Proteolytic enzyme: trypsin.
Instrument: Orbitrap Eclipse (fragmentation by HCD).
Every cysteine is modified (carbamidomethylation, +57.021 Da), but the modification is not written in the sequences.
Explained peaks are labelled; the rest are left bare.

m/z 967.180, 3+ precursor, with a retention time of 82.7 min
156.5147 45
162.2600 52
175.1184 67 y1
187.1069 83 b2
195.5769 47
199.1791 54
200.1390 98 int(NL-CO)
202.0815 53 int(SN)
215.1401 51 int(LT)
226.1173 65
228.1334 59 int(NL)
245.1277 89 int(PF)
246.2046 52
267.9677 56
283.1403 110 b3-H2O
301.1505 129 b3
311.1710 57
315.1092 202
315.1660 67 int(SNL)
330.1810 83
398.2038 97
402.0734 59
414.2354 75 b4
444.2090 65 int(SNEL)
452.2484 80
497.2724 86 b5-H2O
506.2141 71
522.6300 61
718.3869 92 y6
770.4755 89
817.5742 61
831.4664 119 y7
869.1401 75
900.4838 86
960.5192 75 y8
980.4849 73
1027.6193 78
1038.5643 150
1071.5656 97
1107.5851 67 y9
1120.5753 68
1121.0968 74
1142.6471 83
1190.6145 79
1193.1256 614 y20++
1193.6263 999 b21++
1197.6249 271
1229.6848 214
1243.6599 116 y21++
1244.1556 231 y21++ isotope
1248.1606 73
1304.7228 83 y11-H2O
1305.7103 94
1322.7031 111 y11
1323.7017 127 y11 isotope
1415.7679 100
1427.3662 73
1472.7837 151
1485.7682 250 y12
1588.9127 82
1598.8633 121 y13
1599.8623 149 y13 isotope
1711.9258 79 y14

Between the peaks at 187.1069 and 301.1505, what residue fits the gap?
They sit 114.0436 apart, and that matches asparagine (N) (residue mass 114.0429).

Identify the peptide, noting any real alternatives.
VSNLTPFVSNELLYKSFEIFGPIER
Posterior probability: 0.99
Probably co-isolated: FSILGWSDGGITALIVAGR, charge 2, m/z 967.03; its peaks: y11 1027.6193, y12 1142.6471, y13 1229.6848, y14 1415.7679, y15 1472.7837